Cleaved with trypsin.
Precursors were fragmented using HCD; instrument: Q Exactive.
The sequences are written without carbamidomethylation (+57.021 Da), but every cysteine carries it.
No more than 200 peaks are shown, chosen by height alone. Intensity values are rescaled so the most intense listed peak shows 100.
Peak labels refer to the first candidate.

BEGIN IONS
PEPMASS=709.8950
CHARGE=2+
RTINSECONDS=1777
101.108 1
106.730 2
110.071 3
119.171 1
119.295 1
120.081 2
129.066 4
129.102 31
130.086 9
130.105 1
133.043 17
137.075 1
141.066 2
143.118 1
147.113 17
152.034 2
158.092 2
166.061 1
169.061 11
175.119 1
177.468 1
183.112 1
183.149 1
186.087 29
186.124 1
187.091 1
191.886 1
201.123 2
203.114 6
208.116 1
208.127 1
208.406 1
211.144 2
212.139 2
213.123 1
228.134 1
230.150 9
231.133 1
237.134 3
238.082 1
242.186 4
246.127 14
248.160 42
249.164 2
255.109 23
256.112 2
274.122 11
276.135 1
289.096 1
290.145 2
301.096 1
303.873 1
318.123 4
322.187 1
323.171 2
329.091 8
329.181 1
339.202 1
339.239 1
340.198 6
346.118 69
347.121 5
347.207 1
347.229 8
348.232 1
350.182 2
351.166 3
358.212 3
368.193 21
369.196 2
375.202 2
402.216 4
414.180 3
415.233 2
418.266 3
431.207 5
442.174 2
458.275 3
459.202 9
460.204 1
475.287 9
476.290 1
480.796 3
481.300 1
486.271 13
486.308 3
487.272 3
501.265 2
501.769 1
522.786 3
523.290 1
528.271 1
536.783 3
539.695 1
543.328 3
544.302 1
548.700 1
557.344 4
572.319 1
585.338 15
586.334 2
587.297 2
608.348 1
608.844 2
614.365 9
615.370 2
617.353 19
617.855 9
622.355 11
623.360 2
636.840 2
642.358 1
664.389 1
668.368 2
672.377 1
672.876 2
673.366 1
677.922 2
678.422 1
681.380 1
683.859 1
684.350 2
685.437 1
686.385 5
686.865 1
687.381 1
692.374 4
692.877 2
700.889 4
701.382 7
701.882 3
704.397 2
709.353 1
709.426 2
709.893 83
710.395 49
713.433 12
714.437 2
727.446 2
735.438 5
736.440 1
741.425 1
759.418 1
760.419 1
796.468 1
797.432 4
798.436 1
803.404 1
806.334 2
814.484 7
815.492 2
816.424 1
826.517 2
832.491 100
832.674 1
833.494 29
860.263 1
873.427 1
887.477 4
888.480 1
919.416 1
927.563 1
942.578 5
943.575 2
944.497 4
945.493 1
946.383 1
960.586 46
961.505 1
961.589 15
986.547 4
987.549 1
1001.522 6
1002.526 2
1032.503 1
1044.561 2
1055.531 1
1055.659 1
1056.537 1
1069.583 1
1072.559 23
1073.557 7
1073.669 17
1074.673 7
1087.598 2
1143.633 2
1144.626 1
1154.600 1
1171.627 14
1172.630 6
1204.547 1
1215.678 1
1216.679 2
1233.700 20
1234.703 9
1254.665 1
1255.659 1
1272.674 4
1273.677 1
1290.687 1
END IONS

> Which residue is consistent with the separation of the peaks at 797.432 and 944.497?
Gap 147.065: phenylalanine (F), residue mass 147.068.

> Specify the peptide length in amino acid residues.
Its length is 13 residues.

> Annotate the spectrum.
147.113 y1 +K
248.160 y2 +T
347.229 y3 +V
418.266 y4 +A
475.287 y5 +G
622.355 y6 +F
735.438 y7 +L
832.491 y8 +P
960.586 y9 +K
480.796 y9 2+
1073.669 y10 +I
1233.700 y11 +C
617.353 y11 2+
681.380 y12 2+ +Q
186.087 b2 +GQ
346.118 b3 +C
459.202 b4 +I
587.297 b5 +K
684.350 b6 +P
797.432 b7 +L
944.497 b8 +F
1001.522 b9 +G
501.265 b9 2+
1072.559 b10 +A
536.783 b10 2+
1171.627 b11 +V
1272.674 b12 +T
636.840 b12 2+
129.102 y1-H2O
130.086 y1-NH3
230.150 y2-H2O
231.133 y2-NH3
814.484 y8-H2O
942.578 y9-H2O
1055.659 y10-H2O
1216.679 y11-NH3
608.348 y11-H2O 2+
608.844 y11-NH3 2+
672.377 y12-H2O 2+
672.876 y12-NH3 2+
169.061 b2-NH3
329.091 b3-NH3
442.174 b4-NH3
1055.531 b10-NH3
528.271 b10-NH3 2+
1154.600 b11-NH3
1254.665 b12-H2O
158.092 a2
318.123 a3
431.207 a4
1044.561 a10
1143.633 a11
700.889 prec-H2O 2+
701.382 prec-NH3 2+
709.893 prec 2+
129.066 internal GA
183.112 internal VT-H2O
183.149 internal PL-CO
201.123 internal VT
211.144 internal PL
228.134 internal GAV
242.186 internal IK
246.127 internal CI-CO
274.122 internal CI
276.135 internal FGA
289.096 internal QC
329.181 internal GAVT
339.239 internal IKP
358.212 internal PLF
375.202 internal FGAV
402.216 internal CIK
415.233 internal PLFG
486.271 internal PLFGA
486.308 internal KPLF
585.338 internal PLFGAV
101.108 Imm-K
120.081 Imm-F
133.043 Imm-C(cam)
130.105 y1-H2O 13C
187.091 b2 13C
249.164 y2 13C
347.121 b3 13C
348.232 y3 13C
460.204 b4 13C
476.290 y5 13C
481.300 y9 2+ 13C
487.272 internal PLFGA 13C
501.769 b9 2+ 13C
617.855 y11 2+ 13C
623.360 y6 13C
701.882 prec-NH3 2+ 13C
710.395 prec 2+ 13C
736.440 y7 13C
798.436 b7 13C
815.492 y8-H2O 13C
833.494 y8 13C
943.575 y9-H2O 13C
945.493 b8 13C
961.589 y9 13C
1002.526 b9 13C
1056.537 b10-NH3 13C
1073.557 b10 13C
1074.673 y10 13C
1172.630 b11 13C
1234.703 y11 13C
1255.659 b12-H2O 13C
1273.677 b12 13C

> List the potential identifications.
GQCIKPLFGAVTK (high)

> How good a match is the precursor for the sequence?
The theoretical m/z is 709.8949, which gives an error of +0.2 ppm.

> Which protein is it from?
Fibrillin-1 (FBN1, P35555), residues 668 to 680.

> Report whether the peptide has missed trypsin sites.
No site was missed.

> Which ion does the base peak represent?
m/z 832.491 represents y8, namely the last 8 residues (PLFGAVTK), charge 1+.